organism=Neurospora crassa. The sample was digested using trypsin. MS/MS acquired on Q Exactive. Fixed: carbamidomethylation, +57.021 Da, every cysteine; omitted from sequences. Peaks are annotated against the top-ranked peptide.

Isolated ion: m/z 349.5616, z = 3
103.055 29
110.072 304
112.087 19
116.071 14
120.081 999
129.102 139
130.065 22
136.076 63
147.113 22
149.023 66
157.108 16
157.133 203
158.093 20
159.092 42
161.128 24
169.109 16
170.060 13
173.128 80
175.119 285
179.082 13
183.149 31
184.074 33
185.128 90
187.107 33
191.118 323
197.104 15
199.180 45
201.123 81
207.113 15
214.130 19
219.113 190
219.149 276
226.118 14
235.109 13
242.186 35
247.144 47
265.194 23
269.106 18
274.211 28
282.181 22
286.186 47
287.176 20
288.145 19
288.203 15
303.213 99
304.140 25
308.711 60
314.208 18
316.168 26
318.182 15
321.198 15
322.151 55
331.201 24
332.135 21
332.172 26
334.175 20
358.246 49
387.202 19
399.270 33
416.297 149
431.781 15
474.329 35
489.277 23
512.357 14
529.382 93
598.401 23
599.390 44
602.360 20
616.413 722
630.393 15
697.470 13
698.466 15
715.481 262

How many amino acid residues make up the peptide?
9 amino acid residues.

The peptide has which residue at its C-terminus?
R, that is, arginine.

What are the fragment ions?
112.087 is immonium R-NH3, 120.081 is immonium F, 157.108 is y1-H2O, 157.133 is a2, 158.093 is y1-NH3, 173.128 is internal SI-CO, 175.119 is y1, 185.128 is b2, 187.107 is internal VS, 191.118 is internal AF-CO, 201.123 is internal SI, 219.113 is internal AF, 219.149 is internal FV-CO, 242.186 is internal LK, 247.144 is internal FV, 265.194 is y4^2+, 286.186 is y2-NH3, 303.213 is y2, 308.711 is y5^2+, 314.208 is internal SIL, 318.182 is internal AFV, 334.175 is internal FVS, 358.246 is y6^2+, 399.270 is y3-NH3, 416.297 is y3, 431.781 is y7^2+, 512.357 is y4-NH3, 529.382 is y4, 598.401 is y5-H2O, 599.390 is y5-NH3, 616.413 is y5, 697.470 is y6-H2O, 715.481 is y6

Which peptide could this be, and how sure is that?
LAFVSILKR
Confidence in the match: 0.99

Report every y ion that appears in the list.
y1, y2, y3, y4, y5, y6 and y7.